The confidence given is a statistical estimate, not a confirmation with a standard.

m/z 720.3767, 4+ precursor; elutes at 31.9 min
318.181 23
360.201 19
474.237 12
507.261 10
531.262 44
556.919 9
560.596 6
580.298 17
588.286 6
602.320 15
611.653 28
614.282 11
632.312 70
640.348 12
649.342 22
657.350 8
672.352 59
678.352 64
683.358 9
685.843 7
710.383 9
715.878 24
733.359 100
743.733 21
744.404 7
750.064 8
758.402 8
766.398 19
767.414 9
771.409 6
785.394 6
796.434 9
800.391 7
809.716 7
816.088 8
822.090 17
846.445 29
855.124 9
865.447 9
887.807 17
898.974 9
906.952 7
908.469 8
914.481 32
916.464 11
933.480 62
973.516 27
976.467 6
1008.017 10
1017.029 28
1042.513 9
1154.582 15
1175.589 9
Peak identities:
- 360.201: y4+
- 474.237: y5+
- 531.262: y6+
- 632.312: y7+
- 733.359: y8+
- 846.445: y9+
- 933.480: y10+
- 1175.589: y12+
- 318.181: b3+
- 683.358: b6+
- 796.434: b7+
- 1154.582: b10+
- 611.653: b17+++
- 973.516: b18++
- 649.342: b18+++
- 1017.029: b19++
- 678.352: b19+++
- 916.464: y10-NH3+
- 908.469: b17-NH3++
- 1008.017: b19-H2O++
- 715.878: parent-H2O++++
Proposed peptide: AFVVHELKDDLGKGGHELSLTTGNAGGR (90%)
Chemical formula: C124H200N38O41
Theoretical neutral mass: 2877.4733 Da
Matched intensity: 62%
Backbone bonds with an ion: 13 of 27
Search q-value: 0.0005

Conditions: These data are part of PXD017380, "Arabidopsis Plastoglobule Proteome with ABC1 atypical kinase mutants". Material from Arabidopsis thaliana was analysed. The sample: strain: Col-0; time: 2.5 weeks growth; medium: soil, 16 hour photoperiod. Proteins were digested with trypsin. The instrument used was Q Exactive.